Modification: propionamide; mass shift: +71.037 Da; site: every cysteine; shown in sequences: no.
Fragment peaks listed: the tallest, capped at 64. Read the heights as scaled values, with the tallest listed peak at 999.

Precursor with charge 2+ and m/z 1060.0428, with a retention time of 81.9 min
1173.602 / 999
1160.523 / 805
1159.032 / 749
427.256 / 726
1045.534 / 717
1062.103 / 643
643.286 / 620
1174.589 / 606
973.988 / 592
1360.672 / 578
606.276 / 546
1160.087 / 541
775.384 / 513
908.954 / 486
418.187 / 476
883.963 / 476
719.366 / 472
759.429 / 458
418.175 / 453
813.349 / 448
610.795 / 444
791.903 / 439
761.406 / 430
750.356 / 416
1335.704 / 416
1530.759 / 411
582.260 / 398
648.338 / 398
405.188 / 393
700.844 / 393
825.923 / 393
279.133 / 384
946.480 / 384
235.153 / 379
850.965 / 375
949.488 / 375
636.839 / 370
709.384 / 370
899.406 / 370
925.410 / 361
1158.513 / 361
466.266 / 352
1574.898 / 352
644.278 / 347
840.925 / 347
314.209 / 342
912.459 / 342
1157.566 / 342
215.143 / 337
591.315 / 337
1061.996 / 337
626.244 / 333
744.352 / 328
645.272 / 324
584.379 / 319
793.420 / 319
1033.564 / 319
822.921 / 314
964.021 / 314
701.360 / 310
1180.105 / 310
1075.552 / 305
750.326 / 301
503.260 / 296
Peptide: AIEIYEQVGANTMDNPLLK
ID confidence: highly likely, 90%
Precursor error: +2.0 ppm
Intensity explained: 16%
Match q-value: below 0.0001
Organism: Homo sapiens
Order not shown by the fragments: A1-I4, Y5-E6, G9-A10, N11-D14, N15-K19
Annotated peaks: y5 at 584.38, y9 at 1045.53, y11 at 1173.60, y12++ at 636.84, b4 at 427.26, b6 at 719.37, b8 at 946.48, b6-H2O at 701.36

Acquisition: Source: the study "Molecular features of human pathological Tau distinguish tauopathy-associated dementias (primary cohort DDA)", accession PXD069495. The sample originates from Homo sapiens. The sample: material: cerebral cortex; clinical group: chronic traumatic encephalopathy; extract: sarkosyl-insoluble fraction. Digestion: trypsin. MS used: timsTOF Pro.